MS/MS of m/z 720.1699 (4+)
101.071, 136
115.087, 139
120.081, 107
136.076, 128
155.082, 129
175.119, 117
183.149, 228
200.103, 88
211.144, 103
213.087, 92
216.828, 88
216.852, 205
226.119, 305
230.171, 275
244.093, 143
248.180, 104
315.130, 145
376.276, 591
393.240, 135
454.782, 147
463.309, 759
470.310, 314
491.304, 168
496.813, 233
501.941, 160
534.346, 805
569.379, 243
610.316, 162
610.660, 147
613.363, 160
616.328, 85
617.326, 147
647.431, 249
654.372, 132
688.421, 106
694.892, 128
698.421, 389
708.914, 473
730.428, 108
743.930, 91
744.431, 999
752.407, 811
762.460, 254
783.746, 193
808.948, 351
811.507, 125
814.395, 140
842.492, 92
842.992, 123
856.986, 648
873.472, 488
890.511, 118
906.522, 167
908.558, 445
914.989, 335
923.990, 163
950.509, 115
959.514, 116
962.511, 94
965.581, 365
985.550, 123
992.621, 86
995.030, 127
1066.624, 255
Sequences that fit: {"[+229.1629]-IYEK[+229.1629]PPTEAPQVTGPIEVPVVR": "99%"}
Calculated mass: 2876.6417 Da
Share of listed intensity explained: 37%
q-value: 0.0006
Measured neutral mass: 2876.650 Da
Residues whose order the peaks leave open: I1-K4, P5-E8, P10-Q11, P19-V21
Matched peaks: 175.119 y1 | 470.310 y4 | 569.379 y5 | 698.421 y6 | 811.507 y7 | 908.558 y8 | 454.782 y8^2 | 965.581 y9 | 1066.624 y10 | 992.621 b4 | 496.813 b4^2 | 708.914 b8^2 | 744.431 b9^2 | 856.986 b11^2 | 906.522 b12^2 | 985.550 b14^2 | 101.071 imm Q | 136.076 imm Y | 230.171 tag ion

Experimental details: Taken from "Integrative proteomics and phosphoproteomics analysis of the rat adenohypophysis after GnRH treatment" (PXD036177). Sample: Rattus norvegicus. The sample: material: adenohypophysis; multiplexed conditions: negative control and GnRH (gonadorelin) treated. The peptides come from proteins digested with trypsin. The fragmentation method was HCD, and the measurements were made on Q Exactive HF.